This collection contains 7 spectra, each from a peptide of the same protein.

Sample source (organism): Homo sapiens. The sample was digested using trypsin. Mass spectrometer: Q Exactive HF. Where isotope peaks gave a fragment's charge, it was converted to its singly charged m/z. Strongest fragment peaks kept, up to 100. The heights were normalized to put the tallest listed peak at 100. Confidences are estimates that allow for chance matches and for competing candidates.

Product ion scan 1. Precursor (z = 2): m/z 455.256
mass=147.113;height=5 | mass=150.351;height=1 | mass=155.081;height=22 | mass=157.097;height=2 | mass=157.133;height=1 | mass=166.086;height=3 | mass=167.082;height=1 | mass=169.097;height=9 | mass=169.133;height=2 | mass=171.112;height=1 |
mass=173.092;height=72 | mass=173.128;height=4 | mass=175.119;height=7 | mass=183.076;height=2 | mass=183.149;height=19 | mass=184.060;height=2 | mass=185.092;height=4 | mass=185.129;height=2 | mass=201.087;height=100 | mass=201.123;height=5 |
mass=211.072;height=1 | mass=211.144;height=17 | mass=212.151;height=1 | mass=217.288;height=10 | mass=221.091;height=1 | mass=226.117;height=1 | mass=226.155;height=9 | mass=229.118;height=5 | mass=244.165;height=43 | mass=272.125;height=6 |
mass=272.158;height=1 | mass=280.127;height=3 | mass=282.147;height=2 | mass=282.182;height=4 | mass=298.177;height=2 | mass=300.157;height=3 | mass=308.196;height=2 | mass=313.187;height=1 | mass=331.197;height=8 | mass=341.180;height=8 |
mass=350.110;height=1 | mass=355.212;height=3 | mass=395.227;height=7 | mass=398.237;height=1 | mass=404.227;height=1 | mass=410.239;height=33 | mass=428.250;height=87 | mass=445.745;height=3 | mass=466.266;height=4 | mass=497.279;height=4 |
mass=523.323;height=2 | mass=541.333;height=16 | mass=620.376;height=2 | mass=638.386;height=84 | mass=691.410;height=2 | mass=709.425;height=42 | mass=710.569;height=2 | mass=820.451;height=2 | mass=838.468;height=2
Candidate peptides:
#1 AEAPLPSPK [99%]
Fragment ions: {"y1": 147.113, "internal PS-28": 157.097, "internal PS-18": 167.082, "internal AP": 169.097, "a2": 173.092, "b2-18": 183.076, "internal PL-28": 183.149, "internal PS": 185.092, "b2": 201.087, "internal PL": 211.144, "y2-18": 226.155, "y2": 244.165, "b3": 272.125, "internal APL": 282.182, "internal LPS": 298.177, "internal PLP": 308.196, "y3-18": 313.187, "y3": 331.197, "y7^2": 355.212, "internal PLPS": 395.227, "y4-18": 410.239, "y4": 428.250, "y5-18": 523.323, "y5": 541.333, "y6-18": 620.376, "y6": 638.386, "y7-18": 691.410, "y7": 709.425, "y8-18": 820.451, "y8": 838.468}

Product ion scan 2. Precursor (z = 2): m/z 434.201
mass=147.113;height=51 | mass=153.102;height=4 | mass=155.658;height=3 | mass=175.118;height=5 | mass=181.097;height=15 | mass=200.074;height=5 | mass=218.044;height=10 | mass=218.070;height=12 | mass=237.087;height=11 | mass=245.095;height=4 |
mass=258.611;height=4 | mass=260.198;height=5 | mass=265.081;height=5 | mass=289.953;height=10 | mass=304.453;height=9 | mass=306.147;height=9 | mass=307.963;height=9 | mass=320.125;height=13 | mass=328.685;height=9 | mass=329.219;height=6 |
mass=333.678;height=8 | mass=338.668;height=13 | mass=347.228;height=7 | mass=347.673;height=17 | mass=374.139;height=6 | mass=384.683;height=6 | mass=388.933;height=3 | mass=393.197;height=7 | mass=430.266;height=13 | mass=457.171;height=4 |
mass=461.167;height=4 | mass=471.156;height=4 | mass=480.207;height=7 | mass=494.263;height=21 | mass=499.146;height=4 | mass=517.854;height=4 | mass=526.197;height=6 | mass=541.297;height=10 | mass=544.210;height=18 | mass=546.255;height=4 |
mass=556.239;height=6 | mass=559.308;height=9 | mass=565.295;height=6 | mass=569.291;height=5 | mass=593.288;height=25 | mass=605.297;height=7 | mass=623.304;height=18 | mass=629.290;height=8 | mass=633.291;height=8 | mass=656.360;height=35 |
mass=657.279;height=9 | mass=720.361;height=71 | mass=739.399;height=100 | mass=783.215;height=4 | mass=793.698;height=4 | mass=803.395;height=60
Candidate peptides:
#1 M[+15.9949]PEM[+15.9949]SIK [99%]
Fragment ions: {"y1": 147.113, "b2-64": 181.097, "b2": 245.095, "y2": 260.198, "y3-18": 329.219, "y3": 347.228, "b3": 374.139, "y4-64": 430.266, "b4-64": 457.171, "internal PEM[+15.9949]S": 461.167, "y4": 494.263, "b5-64": 544.210, "y5-64": 559.308, "y5-18": 605.297, "y5": 623.304, "y6-64": 656.360, "y6": 720.361}

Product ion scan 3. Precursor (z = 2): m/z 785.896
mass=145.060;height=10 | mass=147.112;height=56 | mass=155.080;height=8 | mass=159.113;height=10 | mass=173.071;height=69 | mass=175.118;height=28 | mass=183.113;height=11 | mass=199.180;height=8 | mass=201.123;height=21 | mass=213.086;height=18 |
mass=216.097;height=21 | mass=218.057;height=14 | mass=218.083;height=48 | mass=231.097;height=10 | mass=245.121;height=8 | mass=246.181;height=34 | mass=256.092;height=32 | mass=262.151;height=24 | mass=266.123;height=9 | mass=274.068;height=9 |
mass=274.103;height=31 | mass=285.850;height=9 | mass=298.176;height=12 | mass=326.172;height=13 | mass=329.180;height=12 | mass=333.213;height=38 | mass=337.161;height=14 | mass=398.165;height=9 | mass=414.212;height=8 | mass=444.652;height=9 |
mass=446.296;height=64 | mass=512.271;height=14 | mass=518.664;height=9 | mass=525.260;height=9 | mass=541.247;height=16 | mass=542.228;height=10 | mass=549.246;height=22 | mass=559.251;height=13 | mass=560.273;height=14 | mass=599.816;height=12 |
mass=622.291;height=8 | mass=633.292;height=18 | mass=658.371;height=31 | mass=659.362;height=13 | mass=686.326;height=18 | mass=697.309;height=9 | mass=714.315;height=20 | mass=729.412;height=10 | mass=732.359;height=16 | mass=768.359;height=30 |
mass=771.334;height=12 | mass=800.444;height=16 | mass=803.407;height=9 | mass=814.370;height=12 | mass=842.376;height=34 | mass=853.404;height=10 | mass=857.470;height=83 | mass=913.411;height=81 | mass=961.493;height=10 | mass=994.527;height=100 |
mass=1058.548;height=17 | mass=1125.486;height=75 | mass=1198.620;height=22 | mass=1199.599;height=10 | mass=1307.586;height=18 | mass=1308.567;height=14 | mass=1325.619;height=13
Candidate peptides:
#1 GSEVGFHGAAPDISVK [99%]
Fragment ions: {"b2": 145.060, "y1": 147.112, "internal IS-18": 183.113, "internal IS": 201.123, "internal PD": 213.086, "y2": 246.181, "b3-18": 256.092, "internal HGA": 266.123, "b3": 274.103, "internal PDI": 326.172, "y3": 333.213, "internal HGAA": 337.161, "y4": 446.296, "internal PDISV": 512.271, "b6-18": 559.251, "y12^2": 599.816, "y6": 658.371, "a7": 686.326, "b7": 714.315, "y7": 729.412, "b8": 771.334, "y8": 800.444, "b9": 842.376, "y9": 857.470, "b10": 913.411, "y10": 994.527, "b12": 1125.486, "y12": 1198.620, "b14-18": 1307.586, "b14": 1325.619}

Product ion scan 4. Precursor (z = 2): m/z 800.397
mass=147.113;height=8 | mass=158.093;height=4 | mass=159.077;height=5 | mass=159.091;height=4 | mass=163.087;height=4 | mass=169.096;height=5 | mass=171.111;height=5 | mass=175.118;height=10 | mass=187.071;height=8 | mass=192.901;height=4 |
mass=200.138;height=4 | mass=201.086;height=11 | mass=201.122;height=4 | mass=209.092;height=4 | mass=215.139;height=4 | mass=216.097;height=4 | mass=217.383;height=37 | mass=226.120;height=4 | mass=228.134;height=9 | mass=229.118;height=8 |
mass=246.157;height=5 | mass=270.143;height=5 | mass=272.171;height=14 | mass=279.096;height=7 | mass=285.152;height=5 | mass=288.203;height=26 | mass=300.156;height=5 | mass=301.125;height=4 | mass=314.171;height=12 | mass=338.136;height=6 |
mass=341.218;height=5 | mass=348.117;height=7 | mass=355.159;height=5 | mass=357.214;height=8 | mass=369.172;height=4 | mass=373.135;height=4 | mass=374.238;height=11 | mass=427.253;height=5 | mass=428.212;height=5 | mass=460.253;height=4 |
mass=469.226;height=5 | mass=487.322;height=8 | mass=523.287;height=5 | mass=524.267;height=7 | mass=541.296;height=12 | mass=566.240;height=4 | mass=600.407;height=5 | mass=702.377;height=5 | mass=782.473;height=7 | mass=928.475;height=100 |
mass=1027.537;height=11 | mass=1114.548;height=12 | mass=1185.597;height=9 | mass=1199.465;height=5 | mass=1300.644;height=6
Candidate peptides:
#1 GEIDASVPELEGDLR [99%]
Fragment ions: {"y1-17": 158.093, "a2": 159.077, "y1": 175.118, "b2": 187.071, "y2": 288.203, "b3": 300.156, "y4": 460.253, "internal PELE": 469.226, "y6": 702.377, "y8": 928.475, "y9": 1027.537, "y11": 1185.597, "y12": 1300.644}

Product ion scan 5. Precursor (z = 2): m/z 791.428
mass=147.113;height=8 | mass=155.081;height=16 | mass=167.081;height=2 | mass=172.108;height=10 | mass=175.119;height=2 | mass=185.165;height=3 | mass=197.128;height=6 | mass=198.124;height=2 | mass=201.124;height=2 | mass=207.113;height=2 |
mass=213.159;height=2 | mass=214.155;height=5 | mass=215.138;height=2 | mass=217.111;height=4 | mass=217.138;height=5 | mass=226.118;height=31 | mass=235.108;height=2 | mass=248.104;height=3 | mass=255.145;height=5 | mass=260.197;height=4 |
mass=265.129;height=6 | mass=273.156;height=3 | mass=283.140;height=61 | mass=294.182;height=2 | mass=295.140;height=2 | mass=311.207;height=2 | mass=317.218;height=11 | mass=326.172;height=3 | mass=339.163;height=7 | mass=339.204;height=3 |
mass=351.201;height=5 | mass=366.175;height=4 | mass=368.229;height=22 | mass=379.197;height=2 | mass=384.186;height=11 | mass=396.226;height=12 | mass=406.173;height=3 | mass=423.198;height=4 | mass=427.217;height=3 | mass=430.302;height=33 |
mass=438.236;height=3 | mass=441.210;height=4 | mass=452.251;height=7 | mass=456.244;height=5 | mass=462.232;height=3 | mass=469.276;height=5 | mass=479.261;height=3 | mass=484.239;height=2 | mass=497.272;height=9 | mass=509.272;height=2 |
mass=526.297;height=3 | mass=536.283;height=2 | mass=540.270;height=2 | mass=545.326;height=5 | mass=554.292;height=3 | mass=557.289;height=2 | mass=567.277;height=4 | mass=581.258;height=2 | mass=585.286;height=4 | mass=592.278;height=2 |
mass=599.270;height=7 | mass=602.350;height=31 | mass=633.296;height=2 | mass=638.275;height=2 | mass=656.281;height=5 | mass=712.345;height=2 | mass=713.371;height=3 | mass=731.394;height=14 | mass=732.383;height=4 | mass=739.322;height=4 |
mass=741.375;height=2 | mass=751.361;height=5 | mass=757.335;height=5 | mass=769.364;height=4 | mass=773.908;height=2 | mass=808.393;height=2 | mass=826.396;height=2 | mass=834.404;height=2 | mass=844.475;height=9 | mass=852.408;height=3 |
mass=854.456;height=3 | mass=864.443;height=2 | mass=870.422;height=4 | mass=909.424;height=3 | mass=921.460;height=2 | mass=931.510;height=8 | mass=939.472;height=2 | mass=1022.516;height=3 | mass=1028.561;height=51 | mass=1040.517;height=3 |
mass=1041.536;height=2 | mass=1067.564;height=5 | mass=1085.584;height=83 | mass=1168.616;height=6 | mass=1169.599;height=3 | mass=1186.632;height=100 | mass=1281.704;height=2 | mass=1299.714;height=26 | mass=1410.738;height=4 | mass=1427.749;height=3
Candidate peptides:
#1 GPQITGPSLEGDLGLK [99%]
Fragment ions: {"y1": 147.113, "b2": 155.081, "internal IT-18": 197.128, "internal PQ-28": 198.124, "internal SL": 201.124, "internal IT": 215.138, "internal PQ": 226.118, "a3": 255.145, "y2": 260.197, "b3-18": 265.129, "b3": 283.140, "y3": 317.218, "internal PQI": 339.204, "a4": 368.229, "b4-17": 379.197, "b4": 396.226, "internal PSLE": 427.217, "y4": 430.302, "a5": 469.276, "b5-18": 479.261, "internal PSLEG": 484.239, "b5": 497.272, "a6": 526.297, "b6-18": 536.283, "y5": 545.326, "b6": 554.292, "internal PSLEGD": 599.270, "y6": 602.350, "y7": 731.394, "y8": 844.475, "y9": 931.510, "y10": 1028.561, "y11-18": 1067.564, "y11": 1085.584, "y12-18": 1168.616, "y12-17": 1169.599, "y12": 1186.632, "y13-18": 1281.704, "y13": 1299.714, "y14-17": 1410.738}

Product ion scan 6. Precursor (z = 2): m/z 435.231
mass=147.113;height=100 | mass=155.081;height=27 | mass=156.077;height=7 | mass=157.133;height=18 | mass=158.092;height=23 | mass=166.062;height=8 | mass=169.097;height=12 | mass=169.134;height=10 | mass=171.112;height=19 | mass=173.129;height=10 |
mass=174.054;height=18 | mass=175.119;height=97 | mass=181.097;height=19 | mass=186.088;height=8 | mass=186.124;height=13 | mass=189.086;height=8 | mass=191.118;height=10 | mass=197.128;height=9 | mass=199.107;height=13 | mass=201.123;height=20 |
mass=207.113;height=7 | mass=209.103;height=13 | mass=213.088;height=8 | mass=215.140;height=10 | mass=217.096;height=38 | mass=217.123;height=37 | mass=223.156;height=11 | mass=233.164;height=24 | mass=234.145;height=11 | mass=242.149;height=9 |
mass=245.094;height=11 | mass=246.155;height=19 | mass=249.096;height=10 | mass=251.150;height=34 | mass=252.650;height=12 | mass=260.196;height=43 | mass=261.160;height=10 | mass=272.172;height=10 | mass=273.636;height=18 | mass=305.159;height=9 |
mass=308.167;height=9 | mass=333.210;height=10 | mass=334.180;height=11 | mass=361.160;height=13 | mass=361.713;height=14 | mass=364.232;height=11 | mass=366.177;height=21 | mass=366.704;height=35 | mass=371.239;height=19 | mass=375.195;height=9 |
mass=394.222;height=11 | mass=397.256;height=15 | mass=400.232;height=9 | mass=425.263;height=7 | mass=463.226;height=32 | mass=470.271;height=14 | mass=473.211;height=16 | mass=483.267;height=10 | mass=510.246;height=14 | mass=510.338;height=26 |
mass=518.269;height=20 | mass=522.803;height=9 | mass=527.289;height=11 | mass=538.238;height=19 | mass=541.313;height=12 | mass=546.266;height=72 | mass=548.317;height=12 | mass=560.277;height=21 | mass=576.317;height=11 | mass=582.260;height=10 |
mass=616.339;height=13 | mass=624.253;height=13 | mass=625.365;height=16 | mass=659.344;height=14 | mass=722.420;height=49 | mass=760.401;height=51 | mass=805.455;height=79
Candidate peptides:
#1 M[+15.9949]PDLHLK [99%]
Fragment ions: {"y1": 147.113, "b2-64": 181.097, "b2": 245.094, "y2": 260.196, "y6^2": 361.713, "internal LHL": 364.232, "internal DLH": 366.177, "y3": 397.256, "internal PDLH": 463.226, "b4": 473.211, "y4": 510.338, "b5-64": 546.266, "internal PDLHL": 576.317, "y5": 625.365, "y6": 722.420}

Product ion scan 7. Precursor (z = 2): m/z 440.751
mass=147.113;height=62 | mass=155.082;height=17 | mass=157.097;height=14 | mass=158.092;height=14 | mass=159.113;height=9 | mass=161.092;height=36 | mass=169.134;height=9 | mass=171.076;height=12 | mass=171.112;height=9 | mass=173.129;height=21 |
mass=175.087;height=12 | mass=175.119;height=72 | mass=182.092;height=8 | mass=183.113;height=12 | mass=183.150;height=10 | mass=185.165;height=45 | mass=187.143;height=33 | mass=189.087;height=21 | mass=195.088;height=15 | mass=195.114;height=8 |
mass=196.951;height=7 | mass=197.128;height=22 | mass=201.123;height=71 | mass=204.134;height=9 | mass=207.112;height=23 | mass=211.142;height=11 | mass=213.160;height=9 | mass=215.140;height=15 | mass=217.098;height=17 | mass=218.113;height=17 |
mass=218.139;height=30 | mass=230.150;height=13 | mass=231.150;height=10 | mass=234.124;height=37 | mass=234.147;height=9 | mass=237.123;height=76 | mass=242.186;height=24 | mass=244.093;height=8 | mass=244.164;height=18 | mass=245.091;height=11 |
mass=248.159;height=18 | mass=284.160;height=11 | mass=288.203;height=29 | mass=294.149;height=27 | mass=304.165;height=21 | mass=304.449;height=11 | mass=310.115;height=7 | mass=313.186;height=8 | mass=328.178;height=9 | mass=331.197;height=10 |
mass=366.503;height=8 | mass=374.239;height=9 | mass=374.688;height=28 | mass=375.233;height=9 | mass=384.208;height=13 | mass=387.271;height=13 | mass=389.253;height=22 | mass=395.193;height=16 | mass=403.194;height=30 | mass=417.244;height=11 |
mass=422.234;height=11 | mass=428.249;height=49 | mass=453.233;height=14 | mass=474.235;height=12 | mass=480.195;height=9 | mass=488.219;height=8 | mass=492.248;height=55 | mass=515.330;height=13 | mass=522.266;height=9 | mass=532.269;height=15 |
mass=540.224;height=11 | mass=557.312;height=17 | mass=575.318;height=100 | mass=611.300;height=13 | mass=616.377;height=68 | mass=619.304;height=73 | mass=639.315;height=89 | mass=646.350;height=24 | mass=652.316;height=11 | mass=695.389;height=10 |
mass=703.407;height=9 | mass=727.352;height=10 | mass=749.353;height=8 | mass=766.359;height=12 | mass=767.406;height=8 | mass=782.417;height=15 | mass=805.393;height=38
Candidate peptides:
#1 IKFPTM[+15.9949]K [99%]
Fragment ions: {"y1": 147.113, "y2-64": 230.150, "b2": 242.186, "y2": 294.149, "y3-64": 331.197, "y6^2": 384.208, "b3": 389.253, "y3": 395.193, "y4-64": 428.249, "y4-18": 474.235, "y4": 492.248, "y5-64": 575.318, "y5": 639.315, "y6-64": 703.407, "y6": 767.406}

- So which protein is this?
  Neuroblast differentiation-associated protein AHNAK (AHNAK, Q09666).